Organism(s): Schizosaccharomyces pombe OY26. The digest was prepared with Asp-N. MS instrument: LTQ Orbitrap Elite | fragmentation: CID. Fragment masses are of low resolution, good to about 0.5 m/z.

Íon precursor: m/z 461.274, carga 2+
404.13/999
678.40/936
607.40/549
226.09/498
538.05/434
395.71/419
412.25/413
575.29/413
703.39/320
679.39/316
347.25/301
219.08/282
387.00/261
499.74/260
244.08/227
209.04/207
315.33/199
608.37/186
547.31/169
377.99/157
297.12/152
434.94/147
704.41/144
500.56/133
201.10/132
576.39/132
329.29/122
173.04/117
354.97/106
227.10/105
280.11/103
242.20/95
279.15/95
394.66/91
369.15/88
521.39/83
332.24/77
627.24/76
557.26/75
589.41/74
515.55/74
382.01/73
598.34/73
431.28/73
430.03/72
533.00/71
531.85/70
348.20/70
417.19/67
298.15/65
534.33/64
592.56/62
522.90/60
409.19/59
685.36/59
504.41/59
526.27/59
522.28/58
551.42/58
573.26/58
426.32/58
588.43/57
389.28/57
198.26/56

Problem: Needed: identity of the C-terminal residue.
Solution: L/I, that is, leucine or isoleucine.

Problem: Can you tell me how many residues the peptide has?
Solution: It has 8 residues.

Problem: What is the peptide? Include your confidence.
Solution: DKAFIKSL
Confidence in the match: high
Not ruled out: none

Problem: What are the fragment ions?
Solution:
219.08: y(2)
347.25: y(3)
607.40: y(5)
678.40: y(6)
244.08: b(2)
575.29: b(5)
703.39: b(6)
395.71: b(7)++
201.10: y(2)-H2O
589.41: y(5)-H2O
226.09: b(2)-H2O
297.12: b(3)-H2O
557.26: b(5)-H2O
685.36: b(6)-H2O
547.31: a(5)
576.39: b(5) isotope
608.37: y(5) isotope
679.39: y(6) isotope
704.41: b(6) isotope

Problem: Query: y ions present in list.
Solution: y2, y3, y5 and y6.

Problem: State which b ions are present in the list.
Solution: b2, b5, b6 and b7.